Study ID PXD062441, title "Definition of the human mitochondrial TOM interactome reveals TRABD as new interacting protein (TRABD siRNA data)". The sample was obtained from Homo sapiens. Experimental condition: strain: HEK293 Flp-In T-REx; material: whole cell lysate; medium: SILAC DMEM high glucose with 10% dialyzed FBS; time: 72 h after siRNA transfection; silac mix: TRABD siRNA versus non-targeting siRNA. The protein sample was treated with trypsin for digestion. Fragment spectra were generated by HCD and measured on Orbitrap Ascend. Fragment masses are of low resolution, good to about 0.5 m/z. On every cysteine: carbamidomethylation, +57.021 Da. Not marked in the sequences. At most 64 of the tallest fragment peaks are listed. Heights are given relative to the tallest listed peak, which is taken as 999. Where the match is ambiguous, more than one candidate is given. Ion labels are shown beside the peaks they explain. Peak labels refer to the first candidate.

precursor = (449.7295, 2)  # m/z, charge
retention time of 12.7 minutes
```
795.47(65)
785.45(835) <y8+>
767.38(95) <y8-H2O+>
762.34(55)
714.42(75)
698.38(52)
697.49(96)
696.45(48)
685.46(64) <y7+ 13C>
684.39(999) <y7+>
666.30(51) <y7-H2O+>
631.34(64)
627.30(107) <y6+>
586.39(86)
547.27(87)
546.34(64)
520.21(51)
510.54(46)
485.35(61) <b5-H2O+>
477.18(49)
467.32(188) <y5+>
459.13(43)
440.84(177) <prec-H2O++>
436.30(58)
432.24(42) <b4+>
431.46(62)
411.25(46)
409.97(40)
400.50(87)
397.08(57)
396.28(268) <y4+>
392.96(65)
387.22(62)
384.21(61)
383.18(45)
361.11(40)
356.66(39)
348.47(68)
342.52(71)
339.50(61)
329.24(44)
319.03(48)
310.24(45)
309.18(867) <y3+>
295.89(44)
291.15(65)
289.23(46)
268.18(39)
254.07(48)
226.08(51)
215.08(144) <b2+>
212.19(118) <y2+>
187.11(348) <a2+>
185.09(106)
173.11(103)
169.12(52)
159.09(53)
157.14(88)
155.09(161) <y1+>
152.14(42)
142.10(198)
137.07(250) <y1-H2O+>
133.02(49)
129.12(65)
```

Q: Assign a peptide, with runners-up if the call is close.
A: ITGCASPGK(+8.01) (prob. 99%)

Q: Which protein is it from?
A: T-complex protein 1 subunit delta (CCT4, P50991), residues 376 to 384.

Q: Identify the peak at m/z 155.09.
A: That peak, m/z 155.09, is y1+: the last residue (K), charge 1+.

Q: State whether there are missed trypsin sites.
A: None.

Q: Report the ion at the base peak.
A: m/z 684.39 is labelled y7+, which refers to the last 7 residues (GCASPGK), charge 1+.